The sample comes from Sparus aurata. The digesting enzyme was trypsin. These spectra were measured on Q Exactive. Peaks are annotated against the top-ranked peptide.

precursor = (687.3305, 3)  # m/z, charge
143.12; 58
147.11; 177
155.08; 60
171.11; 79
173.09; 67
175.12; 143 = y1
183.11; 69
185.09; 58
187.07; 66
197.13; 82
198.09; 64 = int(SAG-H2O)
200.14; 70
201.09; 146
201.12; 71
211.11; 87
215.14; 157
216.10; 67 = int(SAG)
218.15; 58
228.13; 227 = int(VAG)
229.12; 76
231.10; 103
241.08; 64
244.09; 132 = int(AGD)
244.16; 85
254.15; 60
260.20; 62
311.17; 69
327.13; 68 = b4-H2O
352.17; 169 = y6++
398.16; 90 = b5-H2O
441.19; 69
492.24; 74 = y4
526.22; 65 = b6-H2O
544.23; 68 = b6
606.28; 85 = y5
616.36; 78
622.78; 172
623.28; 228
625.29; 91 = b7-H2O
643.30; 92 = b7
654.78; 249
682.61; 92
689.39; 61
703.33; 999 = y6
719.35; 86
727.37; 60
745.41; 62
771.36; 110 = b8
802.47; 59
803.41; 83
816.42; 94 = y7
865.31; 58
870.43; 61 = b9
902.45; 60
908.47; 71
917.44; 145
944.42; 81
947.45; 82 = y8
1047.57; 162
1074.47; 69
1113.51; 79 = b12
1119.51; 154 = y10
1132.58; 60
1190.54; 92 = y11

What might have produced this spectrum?
1. ESAGAQVQVAGDMLPNSTER	99%

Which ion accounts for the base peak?
The ion y6 gives the peak at m/z 703.33; it corresponds to the last 6 residues (PNSTER), charge 1+.

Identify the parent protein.
Poly(rC) binding protein 2 (LOC115584729, A0A671WDK8), residues 119 to 138.

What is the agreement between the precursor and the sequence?
The calculated value is m/z 687.3286, and the resulting error is +2.7 ppm.

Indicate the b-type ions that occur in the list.
b6, b7, b8, b9 and b12.